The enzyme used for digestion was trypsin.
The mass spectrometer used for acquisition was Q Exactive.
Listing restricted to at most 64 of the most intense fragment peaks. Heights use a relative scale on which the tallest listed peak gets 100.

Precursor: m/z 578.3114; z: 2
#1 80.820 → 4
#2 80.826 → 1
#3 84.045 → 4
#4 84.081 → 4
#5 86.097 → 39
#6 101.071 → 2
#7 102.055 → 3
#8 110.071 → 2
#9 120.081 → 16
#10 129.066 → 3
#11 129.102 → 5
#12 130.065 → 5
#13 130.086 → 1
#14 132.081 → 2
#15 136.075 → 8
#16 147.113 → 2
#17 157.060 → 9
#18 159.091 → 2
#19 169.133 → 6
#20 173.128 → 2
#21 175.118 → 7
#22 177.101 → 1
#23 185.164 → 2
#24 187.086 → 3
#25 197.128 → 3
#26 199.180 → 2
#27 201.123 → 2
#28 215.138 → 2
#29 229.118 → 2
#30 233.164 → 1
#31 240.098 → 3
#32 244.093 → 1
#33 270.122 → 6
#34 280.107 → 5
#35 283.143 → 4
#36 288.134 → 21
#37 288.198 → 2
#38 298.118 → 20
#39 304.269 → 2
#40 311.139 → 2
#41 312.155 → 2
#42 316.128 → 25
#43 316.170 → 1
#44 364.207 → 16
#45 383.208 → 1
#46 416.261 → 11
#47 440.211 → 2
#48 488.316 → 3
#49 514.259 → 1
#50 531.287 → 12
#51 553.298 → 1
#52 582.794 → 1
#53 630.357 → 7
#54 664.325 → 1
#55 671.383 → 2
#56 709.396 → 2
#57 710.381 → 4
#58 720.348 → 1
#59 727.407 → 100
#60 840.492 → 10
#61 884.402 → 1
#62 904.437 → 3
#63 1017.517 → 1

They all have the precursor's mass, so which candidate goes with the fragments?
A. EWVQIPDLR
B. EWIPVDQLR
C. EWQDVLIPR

B, i.e. EWIPVDQLR.

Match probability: 0.99
Assignments: 175.118 = y(1) +R | 288.198 = y(2) +L | 416.261 = y(3) +Q | 531.287 = y(4) +D | 630.357 = y(5) +V | 727.407 = y(6) +P | 364.207 = y(6)^2 | 840.492 = y(7) +I | 316.128 = b(2) +EW | 514.259 = y(4)-17 | 709.396 = y(6)-18 | 710.381 = y(6)-17 | 298.118 = b(2)-18 | 102.055 = a(1) | 288.134 = a(2) | 169.133 = internal PV-28 | 197.128 = internal PV | 244.093 = internal DQ | 312.155 = internal PVD | 440.211 = internal PVDQ | 553.298 = internal PVDQL | 84.045 = immonium E-18 | 86.097 = immonium L/I | 101.071 = immonium Q | 159.091 = immonium W